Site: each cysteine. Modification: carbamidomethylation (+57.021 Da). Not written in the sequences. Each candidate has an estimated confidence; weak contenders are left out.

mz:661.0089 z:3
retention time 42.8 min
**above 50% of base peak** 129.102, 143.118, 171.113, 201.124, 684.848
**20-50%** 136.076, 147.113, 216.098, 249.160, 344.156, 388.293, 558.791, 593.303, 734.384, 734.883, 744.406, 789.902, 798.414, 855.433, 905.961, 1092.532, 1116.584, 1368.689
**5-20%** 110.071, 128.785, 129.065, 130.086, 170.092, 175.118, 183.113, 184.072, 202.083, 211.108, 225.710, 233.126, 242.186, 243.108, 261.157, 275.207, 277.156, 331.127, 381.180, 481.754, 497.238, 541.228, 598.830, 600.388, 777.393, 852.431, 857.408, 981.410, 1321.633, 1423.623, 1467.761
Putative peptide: AVTNQVGDNYYRPDLKK [0.99]
Elemental formula: C87H137N25O28 | Calculated monoisotopic mass: 1980.0065 Da | Mass error: -0.8 ppm | Bonds covered: 9 of 16 | Protein match: Ribosomal eL28/Mak16 domain-containing protein (LOC101247801, A0A3Q7FVJ9) | Organism: Solanum lycopersicum | Observed mass: 1980.005 Da | Residues the ladder does not order: A1-V2, G7-D8, N9-D14
Marked peaks: y1-H2O = 129.102; y1-NH3 = 130.086; immonium Y = 136.076; a2 = 143.118; y1 = 147.113; b2 = 171.113; int(VT-H2O) = 183.113; int(VT) = 201.124; int(TN) = 216.098; int(LK) = 242.186; int(NQ) = 243.108; y2 = 275.207; int(TNQ) = 344.156; y3 = 388.293; b5-NH3 = 497.238; y9(2+) = 598.830; y11(2+) = 684.848; y12(2+) = 734.384; y12(2+) iso1 = 734.883; y13-NH3(2+) = 789.902; y13(2+) = 798.414; y14(2+) = 855.433; y15(2+) = 905.961; y11 = 1368.689; y12 = 1467.761

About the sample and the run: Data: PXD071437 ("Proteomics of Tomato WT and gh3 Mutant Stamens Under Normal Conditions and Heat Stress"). Material from Solanum lycopersicum was analysed. Proteomes of tomato Micro-Tom wild type and gh3 mutant stamens are compared. Stamens from 10 mm buds were sampled under normal conditions and after 5 days of heat stress. The design tests genotype and heat effects. Sample details: strain: Micro-Tom; material: stamens from 10 mm floral buds. Enzyme: trypsin. For these measurements the instrument was Q Exactive.